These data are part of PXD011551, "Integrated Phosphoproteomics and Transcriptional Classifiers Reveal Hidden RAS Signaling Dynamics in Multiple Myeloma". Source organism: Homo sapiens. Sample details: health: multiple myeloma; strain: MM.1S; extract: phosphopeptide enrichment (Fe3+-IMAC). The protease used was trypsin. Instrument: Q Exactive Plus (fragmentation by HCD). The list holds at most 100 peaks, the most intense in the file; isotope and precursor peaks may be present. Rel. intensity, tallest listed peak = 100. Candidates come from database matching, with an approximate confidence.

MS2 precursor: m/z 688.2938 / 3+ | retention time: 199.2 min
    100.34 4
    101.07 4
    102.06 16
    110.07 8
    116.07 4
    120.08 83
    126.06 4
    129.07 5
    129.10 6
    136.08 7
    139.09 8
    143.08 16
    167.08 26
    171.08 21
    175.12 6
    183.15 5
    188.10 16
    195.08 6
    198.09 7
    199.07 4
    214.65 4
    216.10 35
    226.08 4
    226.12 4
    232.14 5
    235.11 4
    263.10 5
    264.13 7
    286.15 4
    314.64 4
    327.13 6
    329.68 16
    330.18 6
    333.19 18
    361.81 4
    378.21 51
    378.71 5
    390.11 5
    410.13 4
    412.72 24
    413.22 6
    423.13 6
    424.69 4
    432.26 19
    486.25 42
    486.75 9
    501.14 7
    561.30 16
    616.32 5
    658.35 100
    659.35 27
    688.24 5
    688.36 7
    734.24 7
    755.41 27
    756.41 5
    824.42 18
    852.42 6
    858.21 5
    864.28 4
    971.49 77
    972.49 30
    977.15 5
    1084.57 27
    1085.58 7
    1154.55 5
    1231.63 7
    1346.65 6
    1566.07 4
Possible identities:
- NTENC[+57.0215]DFLFS[+79.9663]PPEVTGR (confidence 0.99)
PTMs: carbamidomethylation on C5 and phosphorylation on S10 | Calculated mass: 2061.8503 Da | Mass error: +4.5 ppm | Intensity explained: 75% | Cleavages seen: 9 of 16 | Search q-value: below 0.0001 | Source protein: Transforming acidic coiled-coil-containing protein 3 (TACC3, Q9Y6A5) | Species: Homo sapiens | Precursor neutral mass: 2061.860 Da
Assigned peaks:
658.35 y6
120.08 immonium F
971.49 y9-H3PO4
378.21 y7++
486.25 y9-H3PO4++
216.10 b2
972.49 y9-H3PO4 isotope
1084.57 y10-H3PO4
755.41 y7
412.72 y8-H3PO4++
432.26 y4
824.42 y8-H3PO4
333.19 y3
329.68 y6++
561.30 y5
102.06 immonium E
188.10 a2
486.75 y9-H3PO4++ isotope
198.09 b2-H2O
734.24 b6
1231.63 y11-H3PO4
1085.58 y10-H3PO4 isotope
327.13 b3-H2O
413.22 y8-H3PO4++ isotope
423.13 int C[+57.0215]DF
330.18 y6++ isotope
175.12 y1
390.11 int NC[+57.0215]D
378.71 y7++ isotope
616.32 y11-H3PO4++
756.41 y7 isotope
263.10 int DF
232.14 y2
864.28 b7-NH3
199.07 b2-NH3
235.11 int DF-CO